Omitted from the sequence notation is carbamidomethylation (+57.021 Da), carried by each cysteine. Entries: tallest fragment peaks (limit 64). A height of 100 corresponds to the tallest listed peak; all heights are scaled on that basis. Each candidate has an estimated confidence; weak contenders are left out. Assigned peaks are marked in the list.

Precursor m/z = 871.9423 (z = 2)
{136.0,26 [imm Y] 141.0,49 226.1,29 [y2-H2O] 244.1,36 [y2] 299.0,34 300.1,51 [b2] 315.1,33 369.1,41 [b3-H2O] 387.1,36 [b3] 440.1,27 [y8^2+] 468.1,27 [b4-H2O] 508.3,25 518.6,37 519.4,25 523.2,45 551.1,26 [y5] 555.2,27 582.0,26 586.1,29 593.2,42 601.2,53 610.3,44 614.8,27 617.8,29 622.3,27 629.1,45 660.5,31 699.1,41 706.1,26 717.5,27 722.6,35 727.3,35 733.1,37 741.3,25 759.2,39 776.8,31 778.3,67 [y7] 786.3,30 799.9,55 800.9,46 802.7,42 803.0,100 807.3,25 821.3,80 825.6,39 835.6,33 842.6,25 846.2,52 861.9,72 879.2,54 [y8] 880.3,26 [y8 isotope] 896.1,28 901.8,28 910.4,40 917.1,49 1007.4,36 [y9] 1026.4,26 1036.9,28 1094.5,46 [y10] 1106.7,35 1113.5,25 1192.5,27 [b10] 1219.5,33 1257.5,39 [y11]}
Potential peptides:
- LWSVYSQTVQSGYPK, confident, 99%
Modified residues: none | Calculated mass: 1741.8675 Da | Precursor mass error: +1.4 ppm | Explained intensity: 25% | Backbone bonds with an ion: 9 of 14 | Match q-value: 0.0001 | Protein's organism: Trichodesmium erythraeum | Observed mass: 1741.870 Da | Order not fixed by the main ion series: L1-W2, V9-Q10, S11-Y13, P14-K15

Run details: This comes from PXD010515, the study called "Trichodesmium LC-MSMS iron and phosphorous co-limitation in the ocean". Sampled organism(s): Trichodesmium erythraeum IMS101. The sample: strain: IMS101. The peptides come from proteins digested with trypsin. Tandem mass spectra were obtained on Orbitrap Fusion. Fragment tolerance: 0.5 m/z.